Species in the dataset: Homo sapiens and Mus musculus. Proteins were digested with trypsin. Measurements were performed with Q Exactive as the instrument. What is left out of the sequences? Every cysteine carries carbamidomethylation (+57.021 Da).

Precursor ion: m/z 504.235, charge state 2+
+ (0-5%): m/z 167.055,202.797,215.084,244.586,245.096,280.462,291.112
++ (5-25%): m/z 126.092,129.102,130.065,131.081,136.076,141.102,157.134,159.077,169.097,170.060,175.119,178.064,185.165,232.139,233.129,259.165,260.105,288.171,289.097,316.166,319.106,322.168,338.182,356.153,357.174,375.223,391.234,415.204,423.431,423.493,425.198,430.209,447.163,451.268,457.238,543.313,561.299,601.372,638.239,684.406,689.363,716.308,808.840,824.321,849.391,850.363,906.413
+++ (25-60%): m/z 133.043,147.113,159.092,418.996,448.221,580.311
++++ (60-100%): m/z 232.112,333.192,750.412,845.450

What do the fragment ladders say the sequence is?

In neutral form, the 2+ precursor at m/z 504.235 has a mass of 1006.455 Da.

y series, read from the C-terminus, starting from water plus a proton (19.018):
y1 147.113: +128.095 = K
y2 333.192: +186.079 = W
y3 448.221: +115.029 = D
y4 561.299: +113.078 = L/I
y5 689.363: +128.064 = Q
y6 849.391: +160.028 = C(+57.02)
y7 906.413: +57.022 = G
Difference between MH+ and the last y ion: 101.05 = T

b series, read from the N-terminus, starting from a proton (1.007):
b2 159.077: +158.070 = a gap that could be A + S, or G + T
b3 319.106: +160.029 = C(+57.02)
b4 447.163: +128.057 = Q

With a calculated mass of 1006.454 Da, TGCQIDWK is the matched peptide. These steps cannot tell L from I.

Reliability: secure
Matched peaks:
129.102 y1-H2O
131.081 a2
133.043 C(cam) immonium
147.113 y1
159.077 b2
159.092 W immonium
291.112 a3
316.166 y2-NH3
319.106 b3
333.192 y2
357.174 int QID
425.198 y6++
430.209 y3-H2O
447.163 b4
448.221 y3
561.299 y4
689.363 y5
849.391 y6
906.413 y7